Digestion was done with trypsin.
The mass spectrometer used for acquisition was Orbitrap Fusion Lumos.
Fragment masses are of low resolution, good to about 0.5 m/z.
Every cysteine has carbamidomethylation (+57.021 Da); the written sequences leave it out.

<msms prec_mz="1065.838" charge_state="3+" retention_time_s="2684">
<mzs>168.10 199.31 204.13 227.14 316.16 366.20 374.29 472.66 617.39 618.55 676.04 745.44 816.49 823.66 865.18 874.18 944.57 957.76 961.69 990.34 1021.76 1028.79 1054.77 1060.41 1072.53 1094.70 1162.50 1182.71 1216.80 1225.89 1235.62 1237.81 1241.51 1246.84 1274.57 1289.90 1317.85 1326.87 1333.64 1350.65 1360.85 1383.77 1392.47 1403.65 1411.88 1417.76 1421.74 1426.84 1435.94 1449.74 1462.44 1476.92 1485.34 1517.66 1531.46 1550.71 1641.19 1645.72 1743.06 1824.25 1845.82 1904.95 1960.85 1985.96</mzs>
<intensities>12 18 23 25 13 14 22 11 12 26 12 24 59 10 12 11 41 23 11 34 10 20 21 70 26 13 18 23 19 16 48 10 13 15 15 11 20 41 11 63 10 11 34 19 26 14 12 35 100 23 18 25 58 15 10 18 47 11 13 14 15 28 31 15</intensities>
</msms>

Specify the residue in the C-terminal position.
Arginine, written R.

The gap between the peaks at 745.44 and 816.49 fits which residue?
The gap comes to 71.05. The residue that fits is alanine (A), residue mass 71.04.

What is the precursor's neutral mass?
The neutral mass is 3194.492 Da, from (m/z − 1.00728) × 3.

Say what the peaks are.
374.29	y3 +AQR
617.39	y5 +QD
745.44	y6 +Q
816.49	y7 +A
944.57	y8 +K
1072.53	y9 +Q
1235.62	y10 +Y
618.55	y10++
1350.65	y11 +D
676.04	y11++
1449.74	y12 +V
1550.71	y13 +T
961.69	y16++ +ENQ
1182.71	y20++
1246.84	y21++ +Q
1326.87	y22++ +C
1392.47	y23++ +M
1435.94	y24++ +S
957.76	y24+++
1485.34	y25++ +V
227.14	b2 +LL
1274.57	b11
1403.65	b12 +E
1517.66	b13 +N
1645.72	b14 +Q
823.66	b14++
874.18	b15++ +T
1845.82	b16 +V
1960.85	b17 +D
1411.88	b24++
1333.64	y11-NH3
1904.95	y16-NH3
1237.81	y21-H2O++
1317.85	y22-H2O++
1426.84	y24-H2O++
865.18	b15-H2O++
199.31	a2

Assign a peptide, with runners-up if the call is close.
LLVSMCQGNRDENQTVDYQKAQQDAQR (confidence 99%)

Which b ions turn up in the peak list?
b2, b11, b12, b13, b14, b15, b16, b17 and b24.

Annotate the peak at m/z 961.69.
You are looking at y16++ at m/z 961.69, which corresponds to the last 16 residues (ENQTVDYQKAQQDAQR), charge 2+.

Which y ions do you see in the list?
y3, y5, y6, y7, y8, y9, y10, y11, y12, y13, y16, y20, y21, y22, y23, y24 and y25.